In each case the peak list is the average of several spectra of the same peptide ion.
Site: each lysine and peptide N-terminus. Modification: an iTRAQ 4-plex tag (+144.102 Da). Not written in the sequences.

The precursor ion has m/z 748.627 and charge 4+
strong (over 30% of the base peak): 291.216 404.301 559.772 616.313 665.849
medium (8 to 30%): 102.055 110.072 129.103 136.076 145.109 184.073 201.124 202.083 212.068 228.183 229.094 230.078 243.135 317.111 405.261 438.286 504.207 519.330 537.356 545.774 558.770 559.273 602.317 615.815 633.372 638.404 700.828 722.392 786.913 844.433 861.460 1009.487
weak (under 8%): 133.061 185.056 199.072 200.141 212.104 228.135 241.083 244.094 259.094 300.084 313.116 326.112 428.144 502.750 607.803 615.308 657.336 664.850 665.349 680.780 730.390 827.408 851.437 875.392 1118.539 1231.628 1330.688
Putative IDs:
  DEDKNNNIVLEESNDINNNDIK - 0.99
Elemental formula: C115[13C]9H203N34[15N]3O48
Theoretical neutral mass: 2990.4794 Da
Share of listed intensity explained: 73%
Bond coverage: 15 of 21
What each peak is: imm. E at 102.06; intact tag at 145.11; internal SN-H2O at 184.07; internal NI-CO at 200.14; internal SN at 202.08; internal NI at 228.14; internal NN at 229.09; internal ND at 230.08; internal EE-H2O at 241.08; internal LE at 243.14; internal EE at 259.09; y_1 at 291.22; internal SND at 317.11; y_2 at 404.30; b_6++ at 502.75; b_3 at 504.21; y_3 at 519.33; b_7++ at 559.77; y_9++ at 602.32; b_8-NH3++ at 607.80; b_8++ at 616.31; y_4 at 633.37; b_9-NH3++ at 657.34; b_9++ at 665.85; b_10++ at 722.39; y_5-NH3 at 730.39; b_11++ at 786.91; y_6-NH3 at 844.43; b_12++ at 851.44; y_6 at 861.46; b_15++ at 1009.49; b_7 at 1118.54; b_8 at 1231.63; b_9 at 1330.69

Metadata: The sample was taken from Plasmodium falciparum. Acquired with HCD fragmentation.